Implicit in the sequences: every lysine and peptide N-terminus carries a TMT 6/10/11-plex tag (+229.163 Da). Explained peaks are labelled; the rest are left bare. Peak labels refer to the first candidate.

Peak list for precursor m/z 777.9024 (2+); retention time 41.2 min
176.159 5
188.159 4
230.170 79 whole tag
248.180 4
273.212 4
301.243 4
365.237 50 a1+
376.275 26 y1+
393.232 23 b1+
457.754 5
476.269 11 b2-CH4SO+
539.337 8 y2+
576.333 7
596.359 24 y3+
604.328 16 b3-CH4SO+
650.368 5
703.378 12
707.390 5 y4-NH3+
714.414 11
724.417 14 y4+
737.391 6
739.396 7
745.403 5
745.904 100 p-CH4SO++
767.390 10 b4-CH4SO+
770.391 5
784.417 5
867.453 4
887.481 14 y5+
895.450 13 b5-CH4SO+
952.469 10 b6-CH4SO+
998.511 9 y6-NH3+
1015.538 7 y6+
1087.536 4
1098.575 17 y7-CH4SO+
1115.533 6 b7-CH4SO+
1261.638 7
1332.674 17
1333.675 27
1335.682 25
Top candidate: YM(ox)QYQGYK [almost certain]
Modified residues: oxidation on M2
Elemental formula: C66[13C]8H109N13[15N]2O19S
Calculated monoisotopic mass: 1553.7954 Da
Error: -3.3 ppm
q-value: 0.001
From protein: Ryanodine receptor (RyR, Q24498)
Order taken from the database: none

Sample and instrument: Source species: Drosophila melanogaster. Thoraces (50 per sample) homogenised in 8 M urea, LysC/trypsin digestion, TMT 10-plex labelling, pooled, basic pH reverse-phase fractionation, acidic pH C18 nanoLC-MS/MS on Orbitrap Fusion, data-dependent HCD. Sample conditions: run type: fraction series; strain: w1118; material: thorax (skeletal muscle), male; mixed conditions: age 1 week and 8 weeks; fraction: 3. Proteolysis was carried out with trypsin. Recorded with HCD fragmentation (instrument: Orbitrap Fusion).